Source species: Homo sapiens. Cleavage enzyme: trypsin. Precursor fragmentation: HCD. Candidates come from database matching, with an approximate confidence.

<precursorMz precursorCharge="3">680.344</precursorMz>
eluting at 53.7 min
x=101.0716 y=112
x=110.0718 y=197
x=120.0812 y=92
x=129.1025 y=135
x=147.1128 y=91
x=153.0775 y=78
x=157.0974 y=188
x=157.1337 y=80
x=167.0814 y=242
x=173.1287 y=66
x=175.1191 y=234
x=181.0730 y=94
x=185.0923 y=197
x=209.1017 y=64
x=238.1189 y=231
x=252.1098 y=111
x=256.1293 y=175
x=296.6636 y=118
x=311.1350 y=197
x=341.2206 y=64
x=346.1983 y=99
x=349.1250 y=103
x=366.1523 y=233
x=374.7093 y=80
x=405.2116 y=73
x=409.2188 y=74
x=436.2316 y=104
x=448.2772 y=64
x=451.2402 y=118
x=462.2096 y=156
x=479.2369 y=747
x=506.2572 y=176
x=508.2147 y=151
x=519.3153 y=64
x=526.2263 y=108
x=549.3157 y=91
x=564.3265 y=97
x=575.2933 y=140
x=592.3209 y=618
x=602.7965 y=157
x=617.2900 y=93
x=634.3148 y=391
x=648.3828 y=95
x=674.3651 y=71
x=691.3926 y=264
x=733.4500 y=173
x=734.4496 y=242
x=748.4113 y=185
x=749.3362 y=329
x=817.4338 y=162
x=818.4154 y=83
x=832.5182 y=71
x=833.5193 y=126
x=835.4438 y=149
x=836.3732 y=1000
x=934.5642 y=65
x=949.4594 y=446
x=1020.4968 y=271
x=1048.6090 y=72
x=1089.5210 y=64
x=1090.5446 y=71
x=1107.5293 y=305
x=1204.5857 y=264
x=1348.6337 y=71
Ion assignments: 175.1191 y1+ | 405.2116 y3+ | 506.2572 y4+ | 634.3148 y5+ | 749.3362 y6+ | 836.3732 y7+ | 949.4594 y8+ | 1020.4968 y9+ | 1107.5293 y10+ | 1204.5857 y11+ | 602.7965 y11++ | 1348.6337 y13+ | 181.0730 b1+ | 252.1098 b2+ | 366.1523 b3+ | 479.2369 b4+ | 592.3209 b5+ | 296.6636 b5++ | 691.3926 b6+ | 346.1983 b6++ | 748.4113 b7+ | 374.7093 b7++ | 835.4438 b8+ | 617.2900 y5-NH3+ | 1089.5210 y10-H2O+ | 349.1250 b3-NH3+ | 462.2096 b4-NH3+ | 575.2933 b5-NH3+ | 674.3651 b6-NH3+ | 817.4338 b8-H2O+ | 818.4154 b8-NH3+ | 409.2188 b8-H2O++ | 153.0775 a1+ | 451.2402 a4+ | 564.3265 a5+ | 129.1025 int(VG-CO) | 157.0974 int(VG) | 167.0814 int(SP-H2O) | 185.0923 int(SP) | 238.1189 int(PSA-H2O) | 256.1293 int(PSA) | 341.2206 int(NLL) | 101.0716 Imm-Q | 110.0718 Imm-H
What it could be:
- (carb)-HANLLVGSPSALSDQTTER, probability 99%
Modifications: carbamylation on the N-terminus; Chemical formula: C84H139N27O32; Theoretical neutral mass: 2038.0079 Da; Matched intensity: 82%; Cleavages seen: 17 of 18; Protein's organism: Homo sapiens; Residues whose order the peaks leave open: T17-E18